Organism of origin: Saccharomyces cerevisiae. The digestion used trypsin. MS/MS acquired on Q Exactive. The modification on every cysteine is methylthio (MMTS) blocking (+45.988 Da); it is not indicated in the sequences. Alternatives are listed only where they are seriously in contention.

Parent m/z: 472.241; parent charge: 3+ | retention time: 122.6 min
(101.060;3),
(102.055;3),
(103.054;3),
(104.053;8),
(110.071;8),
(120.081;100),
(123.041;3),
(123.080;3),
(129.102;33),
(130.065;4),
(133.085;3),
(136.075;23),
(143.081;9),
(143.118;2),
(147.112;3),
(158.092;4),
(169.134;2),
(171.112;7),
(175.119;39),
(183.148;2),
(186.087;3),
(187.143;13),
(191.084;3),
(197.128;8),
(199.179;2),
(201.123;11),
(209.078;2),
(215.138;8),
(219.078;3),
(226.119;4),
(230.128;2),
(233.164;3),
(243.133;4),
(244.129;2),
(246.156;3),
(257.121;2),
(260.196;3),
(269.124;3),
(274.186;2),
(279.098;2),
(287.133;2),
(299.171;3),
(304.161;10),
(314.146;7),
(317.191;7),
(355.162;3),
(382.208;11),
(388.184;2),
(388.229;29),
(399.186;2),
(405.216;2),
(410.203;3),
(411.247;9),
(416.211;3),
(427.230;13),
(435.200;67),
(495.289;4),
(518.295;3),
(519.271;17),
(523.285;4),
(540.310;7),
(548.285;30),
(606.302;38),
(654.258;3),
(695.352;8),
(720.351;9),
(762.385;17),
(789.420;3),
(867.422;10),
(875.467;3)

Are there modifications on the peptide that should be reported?
Negative.

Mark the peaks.
y1 175.119, y2 304.161, y3 435.200, y4 548.285, y5 695.352, b3 405.216, b4 518.295, b6 720.351, b7 867.422, y1-NH3 158.092, y2-NH3 287.133, b3-NH3 388.184, int(IS) 201.123, int(EI-CO) 215.138, int(EI) 243.133, immonium E 102.055, immonium M 104.053, immonium F 120.081

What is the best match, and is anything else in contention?
FKEISDFLMER, 0.99

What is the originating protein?
Chromatin structure-remodeling complex protein RSC30 (RSC30, P38781), residues 839 to 849 (other genes whose proteins hold it: 1).

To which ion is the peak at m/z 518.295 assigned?
That's b4 at m/z 518.295, in other words the first 4 residues (FKEI), charge 1+.

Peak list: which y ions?
y1, y2, y3, y4 and y5.